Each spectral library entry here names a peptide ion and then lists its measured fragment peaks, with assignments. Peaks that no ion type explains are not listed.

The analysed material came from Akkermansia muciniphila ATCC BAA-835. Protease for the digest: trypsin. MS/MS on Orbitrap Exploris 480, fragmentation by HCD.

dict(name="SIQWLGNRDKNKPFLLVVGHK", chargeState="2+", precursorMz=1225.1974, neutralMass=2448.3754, msms=[(110.071, 4, "immonium H"), (195.088, 6, "internal GH"), (266.161, 6, "y2-H2O"), (284.172, 11, "y2"), (323.184, 3, "y3-H2O"), (329.182, 7, "b3"), (341.193, 21, "y3"), (440.261, 30, "y4"), (515.262, 4, "b4"), (539.330, 17, "y5"), (652.414, 10, "y6"), (765.495, 5, "y7"), (899.492, 3, "b15^2+"), (911.532, 3, "y16^2+"), (955.518, 5, "b8"), (956.037, 7, "b16^2+"), (956.534, 11, "b16^2+ iso1"), (1005.568, 19, "b17^2+"), (1009.619, 24, "y9"), (1055.110, 30, "b18^2+"), (1061.109, 4, "y18^2+"), (1070.536, 16, "b9"), (1083.625, 16, "b19^2+"), (1143.637, 5, "b20-NH3^2+"), (1152.145, 37, "b20^2+"), (1152.647, 59, "b20^2+ iso1"), (1198.638, 4, "b10"), (1216.193, 41, "precursor-H2O^2+"), (1216.691, 100, "precursor-NH3^2+"), (1312.669, 5, "b11"), (1379.853, 9, "y12"), (1440.773, 19, "b12"), (1797.979, 3, "b15"), (1911.058, 3, "b16"), (2010.126, 4, "b17")])
Confidence: high, 99%

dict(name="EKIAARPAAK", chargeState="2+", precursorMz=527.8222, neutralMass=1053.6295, msms=[(129.102, 68, "y1-H2O"), (147.112, 15, "y1"), (240.134, 68, "b2-H2O"), (271.177, 74, "y3-H2O"), (335.206, 6, "b6^2+"), (371.228, 29, "b3"), (454.781, 11, "y9-NH3^2+"), (463.301, 24, "y9^2+"), (518.818, 81, "precursor-H2O^2+"), (613.385, 30, "y6"), (669.405, 16, "b6"), (684.413, 100, "y7"), (797.502, 94, "y8"), (908.529, 8, "b9")])
Confidence: high, 99%

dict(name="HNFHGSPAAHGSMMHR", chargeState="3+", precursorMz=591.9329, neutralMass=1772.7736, msms=[(110.071, 100, "immonium H"), (175.119, 19, "y1"), (195.087, 6, "internal HG"), (235.082, 7, "b2-NH3"), (252.109, 31, "b2"), (282.119, 5, "internal HGS"), (285.134, 7, "internal FH"), (331.643, 4, "b6-H2O^2+"), (340.648, 7, "b6^2+"), (381.167, 14, "b3-H2O"), (389.172, 4, "b7^2+"), (399.177, 11, "b3"), (419.186, 4, "y7-H2O^2+"), (424.693, 14, "b8^2+"), (428.189, 38, "y7^2+"), (459.209, 5, "y13^3+"), (460.210, 7, "b9^2+"), (463.705, 8, "y8^2+"), (508.241, 4, "a4"), (528.742, 6, "b10^2+"), (536.239, 5, "b4"), (546.245, 11, "y15^3+"), (547.752, 18, "y10^2+"), (557.250, 5, "b11^2+"), (574.255, 5, "y4"), (585.923, 8, "precursor-H2O^3+"), (586.257, 14, "precursor-NH3^3+"), (610.773, 5, "y12-H2O^2+"), (619.779, 14, "y12^2+"), (661.291, 15, "y5"), (662.283, 12, "b6-H2O"), (679.303, 4, "y13-H2O^2+"), (680.291, 12, "b6"), (688.309, 24, "y13^2+"), (701.286, 5, "y6-NH3"), (718.312, 78, "y6"), (752.835, 4, "y14-H2O^2+"), (761.844, 17, "y14^2+"), (810.347, 3, "y15-NH3^2+"), (818.866, 13, "y15^2+"), (848.379, 9, "b8"), (855.373, 26, "y7"), (891.421, 8, "a9"), (902.397, 3, "b9-NH3"), (919.417, 30, "b9"), (926.407, 9, "y8"), (1094.499, 19, "y10"), (1238.553, 12, "y12")])
Confidence: high, 99%

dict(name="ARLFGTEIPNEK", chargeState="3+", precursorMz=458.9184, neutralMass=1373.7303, msms=[(102.055, 12, "immonium E"), (120.081, 6, "immonium F"), (129.102, 3, "y1-H2O"), (147.113, 3, "y1"), (211.120, 2, "b2-NH3"), (212.103, 9, "internal PN"), (213.087, 1, "internal TE-H2O"), (228.146, 3, "b2"), (231.098, 1, "internal TE"), (244.094, 3, "internal NE"), (244.129, 16, "y4^2+"), (258.145, 6, "y2-H2O"), (276.156, 7, "y2"), (314.683, 2, "b6-H2O^2+"), (323.687, 1, "b6^2+"), (341.146, 12, "internal PNE"), (373.172, 4, "y3-NH3"), (379.204, 9, "b7-H2O^2+"), (390.199, 13, "y3"), (469.242, 4, "y4-H2O"), (470.225, 5, "y4-NH3"), (487.251, 100, "y4"), (517.325, 2, "a5"), (545.320, 13, "b5"), (582.327, 2, "y5-H2O"), (600.336, 14, "y5"), (618.377, 3, "a6"), (628.356, 15, "b6-H2O"), (646.368, 11, "b6"), (711.370, 3, "y6-H2O"), (729.382, 7, "y6"), (747.416, 16, "a7"), (757.399, 18, "b7-H2O"), (775.410, 62, "b7"), (860.500, 2, "a8"), (870.485, 2, "b8-H2O"), (888.493, 2, "b8")])
Confidence: high, 99%

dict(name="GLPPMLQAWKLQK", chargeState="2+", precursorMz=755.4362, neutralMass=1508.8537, msms=[(101.071, 4, "immonium Q"), (104.053, 5, "immonium M"), (129.102, 15, "y1-H2O"), (143.118, 9, "a2"), (147.113, 4, "y1"), (171.113, 4, "b2"), (195.113, 2, "internal PP"), (257.161, 3, "y2-H2O"), (258.145, 5, "y2-NH3"), (275.171, 5, "y2"), (326.153, 3, "internal PPM"), (388.256, 5, "y3"), (439.239, 4, "internal LPPM"), (516.352, 3, "y4"), (567.299, 3, "internal PPMLQ"), (621.856, 13, "y10^2+"), (638.335, 4, "internal PPMLQA"), (661.874, 9, "y11-NH3^2+"), (670.382, 92, "y11^2+"), (670.882, 100, "y11^2+ iso1"), (702.433, 3, "y5"), (727.359, 2, "internal PMLQAW"), (773.471, 4, "y6"), (884.497, 2, "y7-NH3"), (901.523, 4, "y7"), (1014.613, 4, "y8"), (1145.650, 3, "y9"), (1242.702, 14, "y10"), (1339.753, 4, "y11")])
Confidence: high, 99%